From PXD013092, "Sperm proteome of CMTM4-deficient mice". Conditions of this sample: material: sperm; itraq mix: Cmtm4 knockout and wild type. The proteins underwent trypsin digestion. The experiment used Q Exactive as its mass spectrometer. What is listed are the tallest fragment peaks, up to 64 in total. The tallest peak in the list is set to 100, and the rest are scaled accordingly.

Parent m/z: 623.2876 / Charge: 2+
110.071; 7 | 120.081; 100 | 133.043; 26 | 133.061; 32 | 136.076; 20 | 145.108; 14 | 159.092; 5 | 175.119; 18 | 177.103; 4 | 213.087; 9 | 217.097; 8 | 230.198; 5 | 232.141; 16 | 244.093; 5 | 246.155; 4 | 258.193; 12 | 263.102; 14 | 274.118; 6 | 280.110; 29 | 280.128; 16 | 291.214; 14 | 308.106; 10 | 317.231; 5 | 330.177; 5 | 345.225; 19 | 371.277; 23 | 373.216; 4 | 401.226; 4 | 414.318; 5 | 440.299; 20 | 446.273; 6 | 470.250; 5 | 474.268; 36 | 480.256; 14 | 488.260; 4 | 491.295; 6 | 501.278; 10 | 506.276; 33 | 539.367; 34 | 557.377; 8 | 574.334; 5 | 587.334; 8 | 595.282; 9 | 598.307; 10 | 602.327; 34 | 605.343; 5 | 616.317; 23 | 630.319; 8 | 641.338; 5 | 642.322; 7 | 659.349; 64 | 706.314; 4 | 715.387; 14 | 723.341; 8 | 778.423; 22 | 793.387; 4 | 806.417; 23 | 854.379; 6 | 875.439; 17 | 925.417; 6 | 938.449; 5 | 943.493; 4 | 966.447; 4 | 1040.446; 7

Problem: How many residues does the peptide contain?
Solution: Residues: 9.

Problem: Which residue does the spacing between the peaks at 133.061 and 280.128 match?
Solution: Delta = 147.067; match: phenylalanine (F) (residue mass 147.068).

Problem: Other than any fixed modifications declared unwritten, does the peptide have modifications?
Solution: Yes - an iTRAQ 4-plex tag on the N-terminus and carbamidomethylation on C7.

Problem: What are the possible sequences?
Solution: [iTRAQ4plex]-SIEQGFC[Carbamidomethyl]FN
Match confidence: confident, 99%

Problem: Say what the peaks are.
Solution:
| m/z | ion |
|---|---|
| 120.081 | imm. F |
| 133.043 | imm. C(cam) |
| 133.061 | y1 |
| 145.108 | tag ion |
| 232.141 | b1 |
| 263.102 | y2-NH3 |
| 280.110 | internal FC[Carbamidomethyl]-CO |
| 280.128 | y2 |
| 308.106 | internal FC[Carbamidomethyl] |
| 317.231 | a2 |
| 345.225 | b2 |
| 446.273 | a3 |
| 474.268 | b3 |
| 574.334 | a4 |
| 602.327 | b4 |
| 641.338 | b5-H2O |
| 642.322 | b5-NH3 |
| 659.349 | b5 |
| 778.423 | a6 |
| 806.417 | b6 |
| 938.449 | a7 |
| 966.447 | b7 |

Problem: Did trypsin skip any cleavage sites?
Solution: Zero.

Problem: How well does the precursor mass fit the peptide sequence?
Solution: The error is -0.9 ppm, given a calculated m/z of 623.2882.

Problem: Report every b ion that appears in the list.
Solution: b1, b2, b3, b4, b5, b6 and b7.